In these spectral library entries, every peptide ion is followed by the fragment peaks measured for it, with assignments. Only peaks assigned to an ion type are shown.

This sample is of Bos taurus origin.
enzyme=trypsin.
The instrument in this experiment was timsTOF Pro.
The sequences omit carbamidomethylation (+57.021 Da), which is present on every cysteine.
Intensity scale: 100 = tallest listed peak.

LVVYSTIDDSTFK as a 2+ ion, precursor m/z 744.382
464.24 17 y4-H2O
482.26 22 y4
645.36 15 b6-H2O
712.31 26 y6
825.39 38 y7
908.43 11 y8-H2O
926.43 25 y8
1013.48 100 y9
1176.53 51 y10
1275.60 68 y11
Assignment confidence: confident, 99%

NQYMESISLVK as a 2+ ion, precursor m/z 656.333
226.08 5 b2-NH3
243.11 7 b2
359.26 7 y3
406.17 21 b3
424.15 6 internal YME
446.30 29 y4
453.75 8 y8++
559.38 12 y5
646.41 18 y6
757.44 16 y7-H2O
775.45 82 y7
906.49 90 y8
1069.55 100 y9
1179.60 34 y10-H2O
Assignment confidence: confident, 99%